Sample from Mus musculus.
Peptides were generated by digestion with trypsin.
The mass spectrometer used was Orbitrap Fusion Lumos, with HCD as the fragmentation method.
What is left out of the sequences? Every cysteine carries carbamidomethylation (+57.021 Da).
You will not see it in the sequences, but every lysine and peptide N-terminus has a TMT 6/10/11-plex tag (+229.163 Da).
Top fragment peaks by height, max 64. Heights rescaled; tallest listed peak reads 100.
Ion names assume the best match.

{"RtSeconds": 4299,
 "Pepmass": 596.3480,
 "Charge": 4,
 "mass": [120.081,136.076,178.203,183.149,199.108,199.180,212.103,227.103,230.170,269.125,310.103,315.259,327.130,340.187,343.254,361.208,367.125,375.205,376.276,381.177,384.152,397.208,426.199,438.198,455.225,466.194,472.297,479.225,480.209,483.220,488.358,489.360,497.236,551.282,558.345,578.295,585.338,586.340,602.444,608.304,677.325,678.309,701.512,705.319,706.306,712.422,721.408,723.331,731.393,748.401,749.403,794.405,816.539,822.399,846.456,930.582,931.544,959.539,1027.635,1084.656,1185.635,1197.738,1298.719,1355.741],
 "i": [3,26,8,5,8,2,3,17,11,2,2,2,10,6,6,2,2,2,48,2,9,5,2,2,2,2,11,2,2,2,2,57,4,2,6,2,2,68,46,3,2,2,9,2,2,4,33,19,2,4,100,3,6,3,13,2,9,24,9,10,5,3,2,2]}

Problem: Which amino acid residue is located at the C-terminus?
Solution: Lysine (K).

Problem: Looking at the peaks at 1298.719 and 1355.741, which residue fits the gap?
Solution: With a residue mass of 57.021, glycine (G) matches the gap of 57.022.

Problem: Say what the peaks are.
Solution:
136.076 → immonium Y
199.108 → internal PE-CO
212.103 → internal PN
227.103 → internal PE
230.170 → tag ion
269.125 → internal GPN
315.259 → a(1)
327.130 → internal PND
340.187 → internal IPE
343.254 → b(1)
376.276 → y(1)
384.152 → internal GPND
397.208 → internal PELG
426.199 → internal PNDV
472.297 → b(2)
489.360 → y(2)
558.345 → a(3)
586.340 → b(3)
602.444 → y(3)
608.304 → internal PELGPN
701.512 → y(4)
712.422 → y(11)^2
721.408 → a(4)
731.393 → b(4)-H2O
749.403 → b(4)
816.539 → y(5)
846.456 → b(5)
930.582 → y(6)
931.544 → a(6)
959.539 → b(6)
1027.635 → y(7)
1084.656 → y(8)
1185.635 → b(8)
1197.738 → y(9)
1298.719 → b(9)
1355.741 → b(10)

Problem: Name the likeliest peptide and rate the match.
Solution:
1. LENYPIPELGPNDVLLK (confidence 99%)

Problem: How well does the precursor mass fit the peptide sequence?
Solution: Taking 596.3476 as the calculated m/z, the error equals +0.7 ppm.

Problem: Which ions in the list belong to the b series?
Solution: b1, b2, b3, b4, b5, b6, b8, b9 and b10.

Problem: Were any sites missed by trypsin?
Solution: No site was missed.

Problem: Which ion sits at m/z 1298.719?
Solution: What appears at m/z 1298.719 is b(9), namely the first 9 residues (LENYPIPEL), charge 1+.